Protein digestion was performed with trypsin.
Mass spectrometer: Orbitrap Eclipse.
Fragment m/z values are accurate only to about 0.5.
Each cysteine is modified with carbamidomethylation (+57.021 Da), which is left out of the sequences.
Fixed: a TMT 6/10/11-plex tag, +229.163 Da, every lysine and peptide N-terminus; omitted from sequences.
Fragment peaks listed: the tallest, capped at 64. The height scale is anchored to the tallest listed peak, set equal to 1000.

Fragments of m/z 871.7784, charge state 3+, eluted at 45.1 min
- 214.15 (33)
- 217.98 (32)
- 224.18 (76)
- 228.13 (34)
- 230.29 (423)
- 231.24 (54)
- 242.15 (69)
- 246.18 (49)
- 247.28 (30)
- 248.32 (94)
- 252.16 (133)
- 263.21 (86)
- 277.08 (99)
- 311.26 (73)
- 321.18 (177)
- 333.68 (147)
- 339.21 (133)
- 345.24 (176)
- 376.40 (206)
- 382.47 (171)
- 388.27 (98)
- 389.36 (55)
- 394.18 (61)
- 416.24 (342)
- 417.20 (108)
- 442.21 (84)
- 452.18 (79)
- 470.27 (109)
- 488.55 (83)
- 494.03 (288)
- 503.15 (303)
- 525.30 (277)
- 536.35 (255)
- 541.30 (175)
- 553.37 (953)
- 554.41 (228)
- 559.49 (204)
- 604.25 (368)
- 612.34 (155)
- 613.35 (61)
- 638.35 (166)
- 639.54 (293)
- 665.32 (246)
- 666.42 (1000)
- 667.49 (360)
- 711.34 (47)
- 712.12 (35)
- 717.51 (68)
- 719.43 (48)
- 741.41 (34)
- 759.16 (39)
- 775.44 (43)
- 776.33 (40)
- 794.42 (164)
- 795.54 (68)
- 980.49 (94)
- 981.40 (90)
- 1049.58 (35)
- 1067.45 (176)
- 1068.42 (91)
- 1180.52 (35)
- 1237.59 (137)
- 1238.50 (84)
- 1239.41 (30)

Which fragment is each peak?
376.40 → y(1) +K
536.35 → y(2) +C
665.32 → y(3) +E
794.42 → y(4) +E
980.49 → y(5) +W
1067.45 → y(6) +S
1180.52 → y(7) +L
1237.59 → y(8) +G
345.24 → b(1) +D
416.24 → b(2) +A
553.37 → b(3) +H
277.08 → b(3)^2+
666.42 → b(4) +L
382.47 → b(5)^2+ +P
503.15 → b(8)^2+ +PGS
604.25 → b(10)^2+ +MA
639.54 → b(11)^2+ +A
717.51 → b(13)^2+ +VG
1049.58 → y(6)-H2O
388.27 → a(2)
525.30 → a(3)
417.20 → b(2) 13C
554.41 → b(3) 13C
667.49 → b(4) 13C
795.54 → y(4) 13C
1068.42 → y(6) 13C
1238.50 → y(8) 13C

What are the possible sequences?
{"DAHLPPGSMAAVGLSWEECK": 0.99}

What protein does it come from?
Fatty acid synthase (Fasn, P19096), residues 612 to 631.